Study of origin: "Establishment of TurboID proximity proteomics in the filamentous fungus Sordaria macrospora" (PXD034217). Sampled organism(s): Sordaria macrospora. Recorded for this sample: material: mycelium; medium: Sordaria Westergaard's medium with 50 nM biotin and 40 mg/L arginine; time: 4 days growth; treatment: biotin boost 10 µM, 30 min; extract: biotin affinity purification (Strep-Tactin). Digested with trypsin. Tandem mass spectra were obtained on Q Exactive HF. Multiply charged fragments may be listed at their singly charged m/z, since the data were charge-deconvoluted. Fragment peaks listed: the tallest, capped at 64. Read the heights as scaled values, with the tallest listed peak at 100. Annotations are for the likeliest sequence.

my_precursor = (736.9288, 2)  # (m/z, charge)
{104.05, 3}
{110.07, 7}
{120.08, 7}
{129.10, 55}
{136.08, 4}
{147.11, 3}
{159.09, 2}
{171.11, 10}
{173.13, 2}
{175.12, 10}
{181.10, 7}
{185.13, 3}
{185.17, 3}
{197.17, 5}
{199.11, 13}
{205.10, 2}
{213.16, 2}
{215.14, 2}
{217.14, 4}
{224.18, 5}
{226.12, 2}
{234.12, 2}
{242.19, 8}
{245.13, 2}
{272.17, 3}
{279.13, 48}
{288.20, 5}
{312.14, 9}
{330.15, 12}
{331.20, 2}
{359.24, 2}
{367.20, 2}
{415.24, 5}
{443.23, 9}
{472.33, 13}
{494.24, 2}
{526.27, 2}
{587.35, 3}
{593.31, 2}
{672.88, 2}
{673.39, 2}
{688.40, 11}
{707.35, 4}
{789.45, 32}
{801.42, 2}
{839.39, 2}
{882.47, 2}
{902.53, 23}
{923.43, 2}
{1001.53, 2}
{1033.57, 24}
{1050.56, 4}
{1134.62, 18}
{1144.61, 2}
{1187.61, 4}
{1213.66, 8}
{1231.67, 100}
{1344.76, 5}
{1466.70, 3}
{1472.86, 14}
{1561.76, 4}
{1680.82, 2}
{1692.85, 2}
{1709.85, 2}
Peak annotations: imm. M (104.05), internal-PT-CO (171.11), y1 (175.12), internal-PT-H2O (181.10), internal-LA (185.13), internal-PT (199.11), internal-LT (215.14), internal-ML-CO (217.14), b2-H2O (224.18), b2 (242.19), internal-ML (245.13), y2 (288.20), internal-PTM-H2O (312.14), internal-PTM (330.15), y3 (359.24), internal-LPTM (443.23), y4 (472.33), y5 (587.35), y12^2 (672.88), y6 (688.40), y7 (789.45), y8 (902.53), y9 (1033.57), y10 (1134.62), y11-H2O (1213.66), y11 (1231.67), y12 (1344.76), parent (1472.86)
Possible sequences:
1. KLPTMLTTDLALR (confidence 99%)
Chemical formula: C65H117N17O19S
Theoretical neutral mass: 1471.8432 Da
Explained intensity: 64%
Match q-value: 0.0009
Source protein: Catalase-peroxidase (katG, A0A8S8ZXI8)
Neutral mass: 1471.843 Da